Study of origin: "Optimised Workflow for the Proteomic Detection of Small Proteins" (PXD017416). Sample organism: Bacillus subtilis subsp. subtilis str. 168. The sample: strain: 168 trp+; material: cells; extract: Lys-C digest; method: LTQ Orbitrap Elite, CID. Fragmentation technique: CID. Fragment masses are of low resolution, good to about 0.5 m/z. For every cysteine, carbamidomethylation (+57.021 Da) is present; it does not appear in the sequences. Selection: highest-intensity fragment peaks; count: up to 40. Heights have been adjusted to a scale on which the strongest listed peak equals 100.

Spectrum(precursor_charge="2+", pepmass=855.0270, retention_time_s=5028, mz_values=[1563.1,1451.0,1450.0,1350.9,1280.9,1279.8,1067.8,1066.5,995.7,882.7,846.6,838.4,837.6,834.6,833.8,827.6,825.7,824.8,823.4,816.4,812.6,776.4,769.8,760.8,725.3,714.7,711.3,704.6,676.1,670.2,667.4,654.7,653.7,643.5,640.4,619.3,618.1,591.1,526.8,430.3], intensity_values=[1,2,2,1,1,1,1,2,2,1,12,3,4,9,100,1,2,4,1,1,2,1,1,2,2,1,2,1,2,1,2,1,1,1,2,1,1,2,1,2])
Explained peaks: 711.3 is b6; 995.7 is b8 +K[+43.0058]L; 591.1 is b11++ +AGG
Call: LQERLAK[+43.0058]LAGGVAVIK
Confidence: 80%
Alternative assignments: [+43.0058]-LQERLAKLAGGVAVIK, 5%
Protein's organism: Bacillus subtilis | Measured neutral mass: 1708.039 Da